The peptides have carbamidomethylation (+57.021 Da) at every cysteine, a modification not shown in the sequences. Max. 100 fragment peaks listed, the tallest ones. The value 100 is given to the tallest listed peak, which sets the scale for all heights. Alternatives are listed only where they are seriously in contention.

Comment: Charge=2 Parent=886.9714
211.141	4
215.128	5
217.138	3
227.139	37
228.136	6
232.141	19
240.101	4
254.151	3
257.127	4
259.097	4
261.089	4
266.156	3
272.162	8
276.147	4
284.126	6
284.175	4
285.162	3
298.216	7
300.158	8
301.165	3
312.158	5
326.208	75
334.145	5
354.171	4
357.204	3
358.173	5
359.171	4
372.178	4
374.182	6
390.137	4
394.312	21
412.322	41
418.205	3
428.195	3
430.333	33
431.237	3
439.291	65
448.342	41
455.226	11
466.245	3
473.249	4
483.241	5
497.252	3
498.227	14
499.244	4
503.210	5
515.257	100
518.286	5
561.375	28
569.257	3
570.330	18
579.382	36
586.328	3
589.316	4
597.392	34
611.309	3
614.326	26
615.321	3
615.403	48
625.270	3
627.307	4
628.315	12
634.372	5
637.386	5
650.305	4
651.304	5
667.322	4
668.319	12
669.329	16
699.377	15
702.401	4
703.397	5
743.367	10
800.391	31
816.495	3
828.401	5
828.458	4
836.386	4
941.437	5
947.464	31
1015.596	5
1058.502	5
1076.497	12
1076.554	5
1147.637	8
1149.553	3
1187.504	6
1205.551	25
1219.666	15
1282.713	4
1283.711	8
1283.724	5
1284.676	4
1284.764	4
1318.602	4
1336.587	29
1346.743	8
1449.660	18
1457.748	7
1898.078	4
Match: (+42.01)-SGIQQAMSLLIASFHK, 90%
Chemical formula: C79H129N21O23S
Calculated mass: 1771.9291 Da
Mass error: -0.5 ppm
Bonds covered: 8 of 15
Measured neutral mass: 1771.928 Da
Matched peaks: 272.16 (a3), 284.18 (y2), 300.16 (b3), 431.24 (y3), 518.29 (y4), 589.32 (y5), 627.31 (b6), 702.40 (y6), 941.44 (b9-NH3), 1015.60 (y9)

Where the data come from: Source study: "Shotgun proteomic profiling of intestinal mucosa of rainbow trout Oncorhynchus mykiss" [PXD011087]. The sample was taken from Oncorhynchus mykiss. Recorded for this sample: material: posterior intestinal mucosa; treatment: mock exposure (sterile tryptic soya broth); time: 3 days post exposure; extract: FASP tryptic digest. The sample was digested using trypsin. Spectrometer: TripleTOF 5600.